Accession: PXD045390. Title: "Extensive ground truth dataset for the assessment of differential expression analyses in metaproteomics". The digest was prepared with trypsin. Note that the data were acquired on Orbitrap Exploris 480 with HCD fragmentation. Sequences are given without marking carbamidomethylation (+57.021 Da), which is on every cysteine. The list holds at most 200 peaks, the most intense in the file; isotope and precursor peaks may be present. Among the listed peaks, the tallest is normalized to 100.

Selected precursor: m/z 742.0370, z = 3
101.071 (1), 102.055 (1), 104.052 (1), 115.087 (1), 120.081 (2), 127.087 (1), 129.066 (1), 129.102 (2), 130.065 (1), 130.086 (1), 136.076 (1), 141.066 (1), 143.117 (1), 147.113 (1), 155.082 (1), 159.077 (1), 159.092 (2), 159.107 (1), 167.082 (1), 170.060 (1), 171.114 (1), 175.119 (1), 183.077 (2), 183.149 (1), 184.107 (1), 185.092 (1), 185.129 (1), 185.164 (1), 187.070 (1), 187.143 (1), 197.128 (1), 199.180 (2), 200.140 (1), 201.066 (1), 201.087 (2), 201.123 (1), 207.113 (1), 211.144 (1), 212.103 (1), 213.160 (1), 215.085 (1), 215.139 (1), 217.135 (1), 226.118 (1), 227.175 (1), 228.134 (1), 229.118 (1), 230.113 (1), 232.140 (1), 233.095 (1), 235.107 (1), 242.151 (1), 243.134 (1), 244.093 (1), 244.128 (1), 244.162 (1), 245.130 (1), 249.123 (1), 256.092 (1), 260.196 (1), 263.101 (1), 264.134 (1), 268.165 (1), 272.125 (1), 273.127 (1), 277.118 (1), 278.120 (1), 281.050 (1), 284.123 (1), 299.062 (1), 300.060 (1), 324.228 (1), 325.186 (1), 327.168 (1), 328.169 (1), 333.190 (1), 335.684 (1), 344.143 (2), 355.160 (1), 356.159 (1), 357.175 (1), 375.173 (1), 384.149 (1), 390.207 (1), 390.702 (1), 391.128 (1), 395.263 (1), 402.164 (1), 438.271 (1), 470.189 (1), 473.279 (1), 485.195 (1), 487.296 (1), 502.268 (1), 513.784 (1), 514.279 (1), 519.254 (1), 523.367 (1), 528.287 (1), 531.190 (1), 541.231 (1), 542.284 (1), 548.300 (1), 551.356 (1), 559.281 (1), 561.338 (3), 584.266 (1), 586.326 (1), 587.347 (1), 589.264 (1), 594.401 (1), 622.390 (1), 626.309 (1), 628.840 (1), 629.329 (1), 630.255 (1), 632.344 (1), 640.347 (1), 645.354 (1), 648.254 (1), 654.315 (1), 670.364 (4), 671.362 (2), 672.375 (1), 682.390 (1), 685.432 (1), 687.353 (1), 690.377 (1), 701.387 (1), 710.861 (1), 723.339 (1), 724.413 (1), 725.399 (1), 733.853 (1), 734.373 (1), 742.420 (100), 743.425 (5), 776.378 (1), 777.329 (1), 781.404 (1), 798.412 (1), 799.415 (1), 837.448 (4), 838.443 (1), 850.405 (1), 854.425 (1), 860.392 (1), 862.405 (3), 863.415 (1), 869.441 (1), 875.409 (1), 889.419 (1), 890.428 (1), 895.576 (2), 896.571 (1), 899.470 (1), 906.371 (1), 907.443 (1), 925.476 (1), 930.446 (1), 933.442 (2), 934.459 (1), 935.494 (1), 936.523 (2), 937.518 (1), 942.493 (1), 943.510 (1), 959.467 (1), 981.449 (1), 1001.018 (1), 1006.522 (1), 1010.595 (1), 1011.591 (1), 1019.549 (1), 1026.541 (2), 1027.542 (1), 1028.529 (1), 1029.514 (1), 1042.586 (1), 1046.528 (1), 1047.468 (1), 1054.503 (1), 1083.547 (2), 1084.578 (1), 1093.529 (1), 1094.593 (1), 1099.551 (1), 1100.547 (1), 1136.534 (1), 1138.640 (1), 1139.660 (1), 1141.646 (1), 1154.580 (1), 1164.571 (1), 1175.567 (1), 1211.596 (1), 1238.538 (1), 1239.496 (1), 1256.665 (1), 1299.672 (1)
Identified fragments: 175.119 -> y1 +R, 232.140 -> y2 +G, 502.268 -> y5 +GNV, 670.364 -> y7 +PA, 335.684 -> y7++, 798.412 -> y8 +Q, 899.470 -> y9 +T, 1028.529 -> y10 +E, 1099.551 -> y11 +A, 1299.672 -> y13 +SL, 201.087 -> b2 +[Acetyl]-SA, 272.125 -> b3 +A, 327.168 -> y7-NH3++, 781.404 -> y8-NH3, 183.077 -> b2-H2O, 102.055 -> a1, 244.128 -> a3, 101.071 -> immonium Q, 273.127 -> b3 isotope, 671.362 -> y7 isotope, 799.415 -> y8 isotope, 1100.547 -> y11 isotope
Peptide matches:
* [Acetyl]-SAAPQEDALSLAETQPAGNVGR (confidence 90%)
Chemical formula: C92H150N28O36
Calculated monoisotopic mass: 2223.0768 Da
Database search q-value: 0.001
Probably co-isolated: GTDGAM[Oxidation]VFEPGFLK, charge 2, m/z 742.86; its peaks: 147.113 -> y1, 159.077 -> b2, 260.196 -> y2, 402.164 -> b5, 561.338 -> y5, 837.448 -> y7, 936.523 -> y8